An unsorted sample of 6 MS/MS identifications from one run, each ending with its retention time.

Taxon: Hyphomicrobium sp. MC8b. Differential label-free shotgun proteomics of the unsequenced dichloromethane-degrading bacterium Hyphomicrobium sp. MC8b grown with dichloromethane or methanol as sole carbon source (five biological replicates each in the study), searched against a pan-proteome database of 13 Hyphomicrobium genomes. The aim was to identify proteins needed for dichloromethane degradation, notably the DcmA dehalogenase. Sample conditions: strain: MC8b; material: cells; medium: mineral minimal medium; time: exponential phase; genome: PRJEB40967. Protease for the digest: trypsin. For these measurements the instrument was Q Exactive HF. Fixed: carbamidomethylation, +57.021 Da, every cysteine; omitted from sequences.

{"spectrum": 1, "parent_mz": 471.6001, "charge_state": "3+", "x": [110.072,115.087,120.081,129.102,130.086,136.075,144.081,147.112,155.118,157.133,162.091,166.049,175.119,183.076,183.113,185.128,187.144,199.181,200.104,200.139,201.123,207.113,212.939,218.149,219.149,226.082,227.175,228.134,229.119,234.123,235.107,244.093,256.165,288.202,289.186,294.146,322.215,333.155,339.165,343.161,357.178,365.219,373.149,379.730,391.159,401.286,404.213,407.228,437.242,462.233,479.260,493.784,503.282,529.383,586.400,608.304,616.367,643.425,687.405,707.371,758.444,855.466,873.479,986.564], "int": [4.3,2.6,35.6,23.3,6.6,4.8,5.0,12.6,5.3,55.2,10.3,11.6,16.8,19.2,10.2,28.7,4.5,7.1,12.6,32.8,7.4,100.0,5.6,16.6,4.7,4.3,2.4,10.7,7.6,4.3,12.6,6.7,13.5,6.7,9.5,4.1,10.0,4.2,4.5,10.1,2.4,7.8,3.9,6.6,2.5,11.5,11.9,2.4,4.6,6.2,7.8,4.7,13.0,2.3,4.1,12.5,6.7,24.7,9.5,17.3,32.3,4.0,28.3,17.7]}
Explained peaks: 175.119 -> y1, 183.076 -> b2-NH3, 200.104 -> b2, 288.202 -> y2, 322.215 -> y6^2+, 379.730 -> y7^2+, 401.286 -> y3, 437.242 -> y8^2+, 493.784 -> y9^2+, 529.383 -> y4, 586.400 -> y5, 643.425 -> y6, 758.444 -> y7, 855.466 -> y8-H2O, 873.479 -> y8, 986.564 -> y9
Proposed peptide: AQNLLDDGGKIIR
Confidence in the match: 99%
RT: 45.0 min

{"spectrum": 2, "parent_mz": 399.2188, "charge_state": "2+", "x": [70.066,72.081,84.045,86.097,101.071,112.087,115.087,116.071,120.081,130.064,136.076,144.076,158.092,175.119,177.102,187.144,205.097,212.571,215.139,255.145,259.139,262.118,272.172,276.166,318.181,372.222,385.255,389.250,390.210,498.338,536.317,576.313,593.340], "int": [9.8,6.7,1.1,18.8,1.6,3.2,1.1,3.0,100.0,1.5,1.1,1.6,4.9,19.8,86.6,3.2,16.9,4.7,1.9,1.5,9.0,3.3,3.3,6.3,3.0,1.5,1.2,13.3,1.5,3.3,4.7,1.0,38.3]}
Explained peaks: 86.097 -> imm(L/I), 112.087 -> imm(R-NH3), 120.081 -> imm(F), 158.092 -> y1-NH3, 175.119 -> y1, 177.102 -> a2, 187.144 -> internal LT-CO, 205.097 -> b2, 215.139 -> internal LT, 259.139 -> y2-NH3, 262.118 -> b3, 276.166 -> y2, 318.181 -> internal GFL, 372.222 -> y3-NH3, 389.250 -> y3, 390.210 -> prec-H2O^2+, 536.317 -> y4, 576.313 -> y5-NH3, 593.340 -> y5
Proposed peptide: GFGFLTR
Confidence in the match: 99%
RT: 58.2 min

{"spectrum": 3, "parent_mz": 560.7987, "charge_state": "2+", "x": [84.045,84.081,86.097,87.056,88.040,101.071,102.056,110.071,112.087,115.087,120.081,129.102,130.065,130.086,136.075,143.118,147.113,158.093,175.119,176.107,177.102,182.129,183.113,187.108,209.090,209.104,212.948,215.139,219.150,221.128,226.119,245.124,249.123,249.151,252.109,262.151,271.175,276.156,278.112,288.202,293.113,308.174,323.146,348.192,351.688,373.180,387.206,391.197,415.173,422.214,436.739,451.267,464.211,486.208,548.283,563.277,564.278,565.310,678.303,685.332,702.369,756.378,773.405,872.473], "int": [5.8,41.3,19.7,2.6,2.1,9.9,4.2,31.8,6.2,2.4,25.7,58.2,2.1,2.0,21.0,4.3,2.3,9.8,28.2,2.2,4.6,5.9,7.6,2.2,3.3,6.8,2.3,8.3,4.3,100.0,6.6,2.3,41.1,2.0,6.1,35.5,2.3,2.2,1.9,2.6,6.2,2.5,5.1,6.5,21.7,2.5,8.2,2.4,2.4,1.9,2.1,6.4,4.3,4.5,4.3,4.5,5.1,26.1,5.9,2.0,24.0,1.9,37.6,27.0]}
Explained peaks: 86.097 -> imm(L/I), 87.056 -> imm(N), 110.071 -> imm(H), 112.087 -> imm(R-NH3), 120.081 -> imm(F), 136.075 -> imm(Y), 158.093 -> y1-NH3, 175.119 -> y1, 209.104 -> internal AH, 221.128 -> a2, 249.123 -> b2, 252.109 -> internal HN, 271.175 -> y2-NH3, 278.112 -> internal NY, 288.202 -> y2, 308.174 -> internal VAH, 323.146 -> internal AHN, 348.192 -> b3, 351.688 -> y5^2+, 387.206 -> y6^2+, 391.197 -> internal NYL, 415.173 -> internal HNY, 422.214 -> internal VAHN, 436.739 -> y7^2+, 451.267 -> y3, 486.208 -> internal AHNY, 548.283 -> y4-NH3, 565.310 -> y4, 702.369 -> y5, 756.378 -> y6-NH3, 773.405 -> y6, 872.473 -> y7
Proposed peptide: TFVAHNYLR
Confidence in the match: 99%
RT: 30.3 min

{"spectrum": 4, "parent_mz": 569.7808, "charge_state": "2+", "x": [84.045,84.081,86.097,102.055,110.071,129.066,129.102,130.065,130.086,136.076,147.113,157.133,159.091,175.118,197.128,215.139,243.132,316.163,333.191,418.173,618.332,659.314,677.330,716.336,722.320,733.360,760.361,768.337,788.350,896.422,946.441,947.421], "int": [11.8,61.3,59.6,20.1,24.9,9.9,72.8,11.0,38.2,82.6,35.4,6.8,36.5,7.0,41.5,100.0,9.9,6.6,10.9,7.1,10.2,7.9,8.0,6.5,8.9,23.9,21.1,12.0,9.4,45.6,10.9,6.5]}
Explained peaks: 84.045 -> imm(E-H2O), 84.081 -> imm(K-NH3), 86.097 -> imm(L/I), 102.055 -> a1, 129.102 -> y1-H2O, 130.086 -> y1-NH3, 136.076 -> imm(Y), 147.113 -> y1, 159.091 -> imm(W), 215.139 -> a2, 243.132 -> b2, 316.163 -> y2-NH3, 333.191 -> y2, 618.332 -> y4, 659.314 -> b5-H2O, 677.330 -> b5, 716.336 -> y5-NH3, 733.360 -> y5, 788.350 -> b6-H2O, 896.422 -> y6
Proposed peptide: ELYDREWK
Confidence in the match: 99%
RT: 31.9 min

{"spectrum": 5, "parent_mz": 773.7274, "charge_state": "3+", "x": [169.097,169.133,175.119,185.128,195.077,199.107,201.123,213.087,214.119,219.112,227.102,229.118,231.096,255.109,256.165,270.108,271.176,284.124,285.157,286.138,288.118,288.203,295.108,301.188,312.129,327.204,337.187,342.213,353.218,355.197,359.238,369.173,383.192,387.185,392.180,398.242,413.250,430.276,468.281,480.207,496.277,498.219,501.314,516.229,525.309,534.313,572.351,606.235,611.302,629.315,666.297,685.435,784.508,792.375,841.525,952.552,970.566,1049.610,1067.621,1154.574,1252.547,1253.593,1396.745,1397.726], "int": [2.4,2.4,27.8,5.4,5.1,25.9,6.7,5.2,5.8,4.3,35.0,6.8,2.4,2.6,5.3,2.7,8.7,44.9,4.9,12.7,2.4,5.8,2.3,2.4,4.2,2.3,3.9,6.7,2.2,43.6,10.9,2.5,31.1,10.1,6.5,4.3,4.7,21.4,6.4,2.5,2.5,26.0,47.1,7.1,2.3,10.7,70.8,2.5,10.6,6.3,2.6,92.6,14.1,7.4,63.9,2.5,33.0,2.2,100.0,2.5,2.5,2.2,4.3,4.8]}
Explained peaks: 169.097 -> internal AP, 175.119 -> y1, 185.128 -> internal LA, 199.107 -> internal PE-CO, 201.123 -> internal ID-CO, 213.087 -> b2-H2O, 214.119 -> internal AAA, 227.102 -> internal PE, 229.118 -> internal ID, 231.096 -> b2, 256.165 -> internal LAA, 270.108 -> b3-H2O, 271.176 -> y2-NH3, 284.124 -> internal PEG, 285.157 -> internal AAAA, 286.138 -> internal GID, 288.118 -> b3, 288.203 -> y2, 295.108 -> internal YM, 327.204 -> internal LAAA, 342.213 -> y3-NH3, 359.238 -> y3, 383.192 -> b4-H2O, 387.185 -> internal TGID, 392.180 -> internal DIY, 413.250 -> y4-NH3, 430.276 -> y4, 496.277 -> internal PEGVL, 498.219 -> b5-H2O, 501.314 -> y5, 516.229 -> b5, 525.309 -> y11-H2O^2+, 534.313 -> y11^2+, 572.351 -> y6, 611.302 -> b6-H2O, 629.315 -> b6, 685.435 -> y7, 784.508 -> y8, 792.375 -> b7, 841.525 -> y9, 952.552 -> y10-H2O, 970.566 -> y10, 1049.610 -> y11-H2O, 1067.621 -> y11, 1252.547 -> b13, 1396.745 -> y16
Proposed peptide: ETGIDIYMGSGGAPEGVLAAAALR
Confidence in the match: 99%
RT: 82.6 min

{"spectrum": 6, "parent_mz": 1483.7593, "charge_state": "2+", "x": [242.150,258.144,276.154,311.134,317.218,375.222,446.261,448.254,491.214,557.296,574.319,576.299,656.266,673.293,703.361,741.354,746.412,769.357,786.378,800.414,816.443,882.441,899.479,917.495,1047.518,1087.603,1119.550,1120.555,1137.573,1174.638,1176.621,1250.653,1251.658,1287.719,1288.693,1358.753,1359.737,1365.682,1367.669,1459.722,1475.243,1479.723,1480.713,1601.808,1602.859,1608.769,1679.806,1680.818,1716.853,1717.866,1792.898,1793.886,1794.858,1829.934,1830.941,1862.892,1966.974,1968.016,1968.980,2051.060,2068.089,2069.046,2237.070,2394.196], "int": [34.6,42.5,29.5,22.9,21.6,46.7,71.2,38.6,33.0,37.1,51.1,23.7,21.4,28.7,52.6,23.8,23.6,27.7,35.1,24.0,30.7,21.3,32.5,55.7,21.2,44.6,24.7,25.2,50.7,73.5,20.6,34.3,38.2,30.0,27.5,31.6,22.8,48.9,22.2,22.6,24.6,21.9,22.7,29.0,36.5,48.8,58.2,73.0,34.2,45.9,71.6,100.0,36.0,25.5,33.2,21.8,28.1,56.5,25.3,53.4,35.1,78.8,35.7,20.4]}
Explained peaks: 242.150 -> b3, 258.144 -> y2-H2O, 276.154 -> y2, 375.222 -> y3, 446.261 -> y4, 557.296 -> y5-NH3, 574.319 -> y5, 656.266 -> b7-NH3, 673.293 -> b7, 703.361 -> y6, 769.357 -> b8-NH3, 786.378 -> b8, 816.443 -> y7, 882.441 -> b9-NH3, 899.479 -> b9, 917.495 -> y8, 1087.603 -> y10, 1119.550 -> b11-H2O, 1120.555 -> b11-NH3, 1137.573 -> b11, 1174.638 -> y11, 1250.653 -> b12, 1251.658 -> b12 13C, 1287.719 -> y12, 1358.753 -> y13, 1365.682 -> b13, 1475.243 -> prec-NH3^2+, 1479.723 -> b14, 1601.808 -> y15, 1608.769 -> b15, 1679.806 -> b16, 1680.818 -> b16 13C, 1716.853 -> y16, 1717.866 -> y16 13C, 1792.898 -> b17, 1829.934 -> y17, 1830.941 -> y17 13C, 1862.892 -> b18-NH3, 1966.974 -> y18, 2051.060 -> y19-NH3, 2068.089 -> y19
Proposed peptide: AGLMANDLITHLDNEAISGLTLEQAVEK
Confidence in the match: 99%
RT: 84.0 min